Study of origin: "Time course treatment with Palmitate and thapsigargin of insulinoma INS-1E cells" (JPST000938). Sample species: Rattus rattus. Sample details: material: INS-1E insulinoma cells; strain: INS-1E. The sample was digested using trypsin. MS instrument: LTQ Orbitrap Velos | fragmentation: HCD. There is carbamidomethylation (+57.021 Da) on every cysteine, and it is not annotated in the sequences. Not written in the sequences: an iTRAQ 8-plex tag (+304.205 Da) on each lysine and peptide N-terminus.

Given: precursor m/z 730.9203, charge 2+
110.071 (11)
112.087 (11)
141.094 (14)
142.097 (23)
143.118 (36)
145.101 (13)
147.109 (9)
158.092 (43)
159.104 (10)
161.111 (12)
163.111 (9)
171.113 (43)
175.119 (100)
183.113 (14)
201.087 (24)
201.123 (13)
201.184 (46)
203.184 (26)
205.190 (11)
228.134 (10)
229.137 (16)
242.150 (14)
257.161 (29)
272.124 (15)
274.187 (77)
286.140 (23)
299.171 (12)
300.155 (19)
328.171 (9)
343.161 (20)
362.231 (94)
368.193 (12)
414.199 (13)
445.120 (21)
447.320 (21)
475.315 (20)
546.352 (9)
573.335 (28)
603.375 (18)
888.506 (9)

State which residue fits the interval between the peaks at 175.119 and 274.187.
gap=99.068; residue=valine (V); residue mass=99.068

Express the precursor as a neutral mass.
With 1.00728 as the proton mass, (m/z − 1.00728) × 2 = 1459.826 Da.

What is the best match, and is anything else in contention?
GIAGLGDVAEVR
How sure: 0.99
Also possible: none

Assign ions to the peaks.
{"175.119": "y1", "362.231": "b1", "274.187": "y2", "158.092": "y1-NH3", "171.113": "internal GL", "143.118": "internal GL-CO", "257.161": "y2-NH3", "573.335": "y5", "201.087": "internal AE", "286.140": "internal LGD", "447.320": "a2", "475.315": "b2", "343.161": "internal GLGD", "300.155": "internal VAE", "603.375": "b4", "272.124": "internal GDV", "242.150": "internal IAG", "299.171": "internal AGLG", "112.087": "imm R-NH3", "228.134": "internal GLG", "546.352": "b3", "888.506": "b7"}

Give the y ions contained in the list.
y1, y2 and y5.

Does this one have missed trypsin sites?
Count: 0.